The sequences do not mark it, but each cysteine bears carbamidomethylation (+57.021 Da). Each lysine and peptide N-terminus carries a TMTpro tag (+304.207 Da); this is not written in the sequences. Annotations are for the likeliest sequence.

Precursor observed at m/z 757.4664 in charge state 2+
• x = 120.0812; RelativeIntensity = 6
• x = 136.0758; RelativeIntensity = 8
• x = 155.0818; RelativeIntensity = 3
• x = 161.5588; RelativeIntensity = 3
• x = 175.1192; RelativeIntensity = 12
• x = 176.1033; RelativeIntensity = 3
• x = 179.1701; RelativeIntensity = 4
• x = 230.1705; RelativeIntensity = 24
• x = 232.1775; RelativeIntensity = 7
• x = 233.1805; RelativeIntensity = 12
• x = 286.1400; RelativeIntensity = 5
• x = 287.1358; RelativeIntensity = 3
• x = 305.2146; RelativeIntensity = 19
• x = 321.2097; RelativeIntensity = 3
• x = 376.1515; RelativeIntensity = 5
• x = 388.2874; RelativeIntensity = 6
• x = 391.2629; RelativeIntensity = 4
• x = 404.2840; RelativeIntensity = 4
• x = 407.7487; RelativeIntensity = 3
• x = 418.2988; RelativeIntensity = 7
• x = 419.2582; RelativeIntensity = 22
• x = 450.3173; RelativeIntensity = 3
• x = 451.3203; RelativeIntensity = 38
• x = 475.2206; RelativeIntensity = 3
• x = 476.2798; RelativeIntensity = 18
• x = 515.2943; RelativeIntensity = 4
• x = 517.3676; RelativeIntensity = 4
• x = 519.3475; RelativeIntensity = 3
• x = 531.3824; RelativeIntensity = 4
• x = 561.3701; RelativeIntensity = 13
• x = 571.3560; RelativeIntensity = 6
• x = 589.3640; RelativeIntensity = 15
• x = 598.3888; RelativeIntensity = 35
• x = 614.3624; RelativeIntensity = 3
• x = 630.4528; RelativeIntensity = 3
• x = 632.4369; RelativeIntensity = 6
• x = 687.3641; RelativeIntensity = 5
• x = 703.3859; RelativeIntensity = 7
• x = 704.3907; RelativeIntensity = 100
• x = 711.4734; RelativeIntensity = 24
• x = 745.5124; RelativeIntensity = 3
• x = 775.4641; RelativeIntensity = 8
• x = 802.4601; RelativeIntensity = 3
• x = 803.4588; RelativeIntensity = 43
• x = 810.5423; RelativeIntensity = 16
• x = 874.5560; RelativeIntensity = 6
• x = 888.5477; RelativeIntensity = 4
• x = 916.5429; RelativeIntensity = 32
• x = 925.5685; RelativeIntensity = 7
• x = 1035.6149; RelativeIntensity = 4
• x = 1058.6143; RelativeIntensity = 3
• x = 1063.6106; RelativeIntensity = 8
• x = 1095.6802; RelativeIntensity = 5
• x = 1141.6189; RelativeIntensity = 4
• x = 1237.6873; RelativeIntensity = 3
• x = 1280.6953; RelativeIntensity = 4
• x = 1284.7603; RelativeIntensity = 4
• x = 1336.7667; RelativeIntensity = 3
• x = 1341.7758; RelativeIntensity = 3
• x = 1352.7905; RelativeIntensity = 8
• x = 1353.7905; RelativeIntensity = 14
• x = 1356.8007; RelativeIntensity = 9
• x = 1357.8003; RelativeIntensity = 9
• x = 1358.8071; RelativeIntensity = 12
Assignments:
ion	m/z
b4	704.3907
b5	803.4588
y1	451.3203
y2	598.3888
b6	916.5429
y3	711.4734
b1	419.2582
tag ion	305.2146
b2	476.2798
y4	810.5423
b3	589.3640
a3	561.3701
a5	775.4641
b7	1063.6106
y5	925.5685
F immonium	120.0812
b3-H2O	571.3560
b4-NH3	687.3641
GLD internal	286.1400
y7	1095.6802
a7	1035.6149
a1	391.2629
a6	888.5477
Hits: {"NGLDVLFK": "99%"}
PTMs: only the fixed ones
Calculated mass: 1512.9161 Da
Intensity explained: 64%
Cleavages seen: 7 of 7
Protein match: Mitochondrial 2-oxoglutarate/malate carrier protein (SLC25A11, Q02978)
Protein positions: 261-268
Species: Homo sapiens
Precursor neutral mass: 1512.918 Da

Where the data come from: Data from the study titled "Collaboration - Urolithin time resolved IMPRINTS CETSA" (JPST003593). The sample was taken from Homo sapiens. Recorded for this sample: strain: HEK293; material: cells; fraction: 18. Digestion protease: trypsin. Measured on Q Exactive (HCD).